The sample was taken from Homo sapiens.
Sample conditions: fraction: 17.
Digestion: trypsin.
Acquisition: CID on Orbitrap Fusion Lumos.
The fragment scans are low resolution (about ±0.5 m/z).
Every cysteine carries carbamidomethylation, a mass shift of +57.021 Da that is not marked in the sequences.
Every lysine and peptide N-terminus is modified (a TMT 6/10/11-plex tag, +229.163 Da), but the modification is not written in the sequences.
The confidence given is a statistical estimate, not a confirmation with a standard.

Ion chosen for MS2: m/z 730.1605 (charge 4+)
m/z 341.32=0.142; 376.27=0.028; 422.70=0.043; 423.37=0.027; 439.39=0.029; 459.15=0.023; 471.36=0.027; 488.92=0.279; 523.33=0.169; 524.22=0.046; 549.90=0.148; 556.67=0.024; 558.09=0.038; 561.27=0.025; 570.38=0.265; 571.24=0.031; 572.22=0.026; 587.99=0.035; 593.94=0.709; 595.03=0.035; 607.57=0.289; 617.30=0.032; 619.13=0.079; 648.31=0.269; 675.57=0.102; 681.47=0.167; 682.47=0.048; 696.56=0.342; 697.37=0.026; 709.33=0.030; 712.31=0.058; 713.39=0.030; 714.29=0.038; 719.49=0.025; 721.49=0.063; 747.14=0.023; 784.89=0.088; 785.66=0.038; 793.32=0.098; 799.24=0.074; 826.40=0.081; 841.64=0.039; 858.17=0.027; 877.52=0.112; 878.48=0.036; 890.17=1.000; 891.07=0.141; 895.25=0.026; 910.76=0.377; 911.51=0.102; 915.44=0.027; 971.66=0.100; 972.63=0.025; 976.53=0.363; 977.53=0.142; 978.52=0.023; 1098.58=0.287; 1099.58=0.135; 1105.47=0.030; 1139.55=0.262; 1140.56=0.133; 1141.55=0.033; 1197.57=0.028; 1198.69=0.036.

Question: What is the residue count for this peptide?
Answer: Residue count: 18.

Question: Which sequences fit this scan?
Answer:
  FLEEEVYPLLKPYESVM[Oxidation]K - 99%

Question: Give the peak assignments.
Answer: y1 at 376.27, b6^2 at 488.92, y2 at 523.33, y2+i at 524.22, y7^2 at 549.90, b7^2 at 570.38, y11^3 at 593.94, y12^3 at 648.31, b9^2 at 675.57, y13^3 at 681.47, y4 at 709.33, y9^2 at 784.89, y10^2 at 841.64, b5 at 877.52, b5+i at 878.48, y11^2 at 890.17, b11^2 at 910.76, y12^2 at 971.66, b6 at 976.53, b6+i at 977.53, y7 at 1098.58, y7+i at 1099.58, b7 at 1139.55, b7+i at 1140.56